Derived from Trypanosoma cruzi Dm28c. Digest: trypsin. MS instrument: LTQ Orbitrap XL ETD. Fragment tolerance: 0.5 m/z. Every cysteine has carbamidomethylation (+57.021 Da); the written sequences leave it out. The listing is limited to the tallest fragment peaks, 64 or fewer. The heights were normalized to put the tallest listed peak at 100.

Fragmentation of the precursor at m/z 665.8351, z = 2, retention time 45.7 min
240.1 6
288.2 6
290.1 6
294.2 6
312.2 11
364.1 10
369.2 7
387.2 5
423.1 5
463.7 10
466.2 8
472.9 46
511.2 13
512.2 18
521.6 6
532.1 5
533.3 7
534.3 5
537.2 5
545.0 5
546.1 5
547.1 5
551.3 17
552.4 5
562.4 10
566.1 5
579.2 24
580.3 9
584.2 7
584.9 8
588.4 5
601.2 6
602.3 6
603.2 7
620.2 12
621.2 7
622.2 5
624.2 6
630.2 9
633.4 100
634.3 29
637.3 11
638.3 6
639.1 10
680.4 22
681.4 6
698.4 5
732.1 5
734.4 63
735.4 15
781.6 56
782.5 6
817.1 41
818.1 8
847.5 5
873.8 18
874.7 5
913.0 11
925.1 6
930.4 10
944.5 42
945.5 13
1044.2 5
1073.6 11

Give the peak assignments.
240.1 b2-18
290.1 y2
369.2 b3-18
387.2 b3
466.2 b4-18
472.9 y8^2
579.2 b5-18
633.4 y5
634.3 y5 13C
680.4 b6-18
698.4 b6
734.4 y6
735.4 y6 13C
847.5 y7
944.5 y8
945.5 y8 13C
1073.6 y9

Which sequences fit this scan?
1. EQEPITPFVDR - confident

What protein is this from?
Mitochondrial RNA binding complex 1 subunit (TCDM_03925, V5BHU4), residues 425 to 435.

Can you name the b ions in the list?
b3 and b6.